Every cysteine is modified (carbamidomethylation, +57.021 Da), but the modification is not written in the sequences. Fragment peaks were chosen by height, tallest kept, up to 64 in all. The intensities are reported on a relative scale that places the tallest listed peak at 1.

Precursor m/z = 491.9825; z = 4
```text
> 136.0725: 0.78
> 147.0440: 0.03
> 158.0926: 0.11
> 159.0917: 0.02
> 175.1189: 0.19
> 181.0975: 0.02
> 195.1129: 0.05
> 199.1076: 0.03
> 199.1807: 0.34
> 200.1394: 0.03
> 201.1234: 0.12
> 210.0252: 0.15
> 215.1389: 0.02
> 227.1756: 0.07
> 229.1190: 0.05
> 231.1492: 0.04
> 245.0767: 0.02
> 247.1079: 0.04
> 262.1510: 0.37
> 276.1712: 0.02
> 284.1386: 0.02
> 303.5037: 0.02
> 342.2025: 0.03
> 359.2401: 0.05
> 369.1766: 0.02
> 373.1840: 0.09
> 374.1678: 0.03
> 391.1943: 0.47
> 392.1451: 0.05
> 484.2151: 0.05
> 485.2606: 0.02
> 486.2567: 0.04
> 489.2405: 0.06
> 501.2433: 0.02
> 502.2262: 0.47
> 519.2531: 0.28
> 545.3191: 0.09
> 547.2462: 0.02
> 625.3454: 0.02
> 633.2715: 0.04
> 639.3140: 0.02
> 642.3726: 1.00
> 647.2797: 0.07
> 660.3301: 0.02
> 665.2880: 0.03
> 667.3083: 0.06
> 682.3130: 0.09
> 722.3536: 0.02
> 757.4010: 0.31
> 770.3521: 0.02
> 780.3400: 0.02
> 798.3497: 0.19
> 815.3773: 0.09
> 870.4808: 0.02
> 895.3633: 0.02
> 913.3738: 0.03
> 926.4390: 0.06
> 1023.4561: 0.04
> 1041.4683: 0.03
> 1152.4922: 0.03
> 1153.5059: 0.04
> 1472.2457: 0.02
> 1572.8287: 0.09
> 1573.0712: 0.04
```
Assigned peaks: 175.12 = y1 +R, 262.15 = y2 +S, 519.25 = y4 +QE, 682.31 = y5 +Y, 276.17 = b2 +KF, 391.19 = b3 +D, 667.31 = b5 +EF, 798.35 = b6 +M, 926.44 = b7 +K, 1041.47 = b8 +D, 158.09 = y1-NH3, 501.24 = y4-H2O, 665.29 = y5-NH3, 373.18 = b3-H2O, 374.17 = b3-NH3, 502.23 = b4-H2O, 780.34 = b6-H2O, 1023.46 = b8-H2O, 639.31 = a5, 770.35 = a6, 392.15 = int FDE, 486.26 = int KDLE
Potential peptides:
- KFDEFMKDLEYQESR: 99%
Chemical formula: C87H129N21O29S
Theoretical neutral mass: 1963.8986 Da
Precursor error: +1.2 ppm
Share of listed intensity explained: 40%
Bonds covered: 10 of 14
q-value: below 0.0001
Looks chimeric with: LIDPWIAR/2 at m/z 492.29, with 227.18 = b2, 342.20 = b3, 359.24 = y3, 545.32 = y4, 642.37 = y5, 757.40 = y6, 870.48 = y7

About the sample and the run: Taxon: Schistosoma mansoni. Conditions of this sample: material: esophageal fragment; time: adult, 45 days after mouse infection. Proteins were cut into peptides with trypsin.